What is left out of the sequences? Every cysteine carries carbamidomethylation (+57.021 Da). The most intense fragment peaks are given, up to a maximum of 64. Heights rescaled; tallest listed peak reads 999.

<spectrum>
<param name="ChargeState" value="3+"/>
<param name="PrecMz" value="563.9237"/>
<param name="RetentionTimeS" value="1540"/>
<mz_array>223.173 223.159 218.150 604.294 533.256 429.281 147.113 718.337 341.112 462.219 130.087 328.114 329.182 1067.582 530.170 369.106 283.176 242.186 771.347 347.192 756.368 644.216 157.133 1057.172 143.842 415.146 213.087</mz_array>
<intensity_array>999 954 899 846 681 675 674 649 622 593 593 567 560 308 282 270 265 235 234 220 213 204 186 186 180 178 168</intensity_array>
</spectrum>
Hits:
1) KLPDDSDNSNAADEAK - high
Molecular formula: C67H108N20O31 | Precursor mass error: +0.2 ppm | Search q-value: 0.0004 | Organism: Cajanus cajan | Neutral mass: 1688.749 Da
Assignments:
147.113,y1
218.150,y2
347.192,y3
462.219,y4
533.256,y5
604.294,y6
718.337,y7
242.186,b2
771.347,b7
130.087,y1-NH3
329.182,y3-H2O
213.087,int(PD)
328.114,int(PDD)
415.146,int(PDDS)
530.170,int(PDDSD)
644.216,int(PDDSDN)

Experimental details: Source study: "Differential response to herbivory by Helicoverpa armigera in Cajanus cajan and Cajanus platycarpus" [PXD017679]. Sample: Cajanus cajan. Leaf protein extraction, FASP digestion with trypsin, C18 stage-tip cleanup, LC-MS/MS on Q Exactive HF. Recorded for this sample: material: leaf. The digesting enzyme was trypsin. The measurements were made on Q Exactive HF.